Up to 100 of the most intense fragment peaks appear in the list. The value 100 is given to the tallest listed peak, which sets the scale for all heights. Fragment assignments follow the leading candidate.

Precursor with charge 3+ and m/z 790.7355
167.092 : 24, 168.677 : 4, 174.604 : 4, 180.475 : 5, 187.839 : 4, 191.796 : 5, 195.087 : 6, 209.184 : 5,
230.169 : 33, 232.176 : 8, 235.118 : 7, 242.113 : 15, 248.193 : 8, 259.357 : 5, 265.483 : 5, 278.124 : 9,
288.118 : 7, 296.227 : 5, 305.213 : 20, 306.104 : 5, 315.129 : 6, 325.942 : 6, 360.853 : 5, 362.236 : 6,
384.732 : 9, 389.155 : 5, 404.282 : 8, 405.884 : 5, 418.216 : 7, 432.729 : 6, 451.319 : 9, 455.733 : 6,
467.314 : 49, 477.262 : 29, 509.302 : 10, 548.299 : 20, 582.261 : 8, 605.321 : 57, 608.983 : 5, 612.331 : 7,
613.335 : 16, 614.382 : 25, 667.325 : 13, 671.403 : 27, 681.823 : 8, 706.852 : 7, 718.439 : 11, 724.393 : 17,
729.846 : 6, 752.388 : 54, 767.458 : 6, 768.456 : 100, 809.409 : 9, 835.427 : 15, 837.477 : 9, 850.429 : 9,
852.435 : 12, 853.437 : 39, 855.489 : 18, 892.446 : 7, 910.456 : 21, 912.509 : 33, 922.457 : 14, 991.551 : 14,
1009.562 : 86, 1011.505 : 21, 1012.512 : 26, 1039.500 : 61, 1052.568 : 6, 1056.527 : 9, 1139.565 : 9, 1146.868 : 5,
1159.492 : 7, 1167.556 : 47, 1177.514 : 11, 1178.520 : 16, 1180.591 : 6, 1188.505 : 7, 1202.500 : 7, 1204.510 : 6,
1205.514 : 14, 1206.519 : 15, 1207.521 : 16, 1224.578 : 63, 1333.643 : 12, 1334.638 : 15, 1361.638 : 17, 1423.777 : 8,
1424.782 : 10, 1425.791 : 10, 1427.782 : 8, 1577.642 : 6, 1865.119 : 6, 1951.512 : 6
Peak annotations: no assignments
Candidates: no reliable match
Precursor neutral mass: 2369.185 Da

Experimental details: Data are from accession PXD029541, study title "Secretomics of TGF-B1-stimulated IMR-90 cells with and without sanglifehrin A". The sample derives from Homo sapiens. Experimental condition: strain: IMR-90; material: lung fibroblast culture supernatant (secretome); method: TMT multiplexed, Orbitrap Fusion Lumos; extract: tryptic peptides. Cleavage enzyme: trypsin.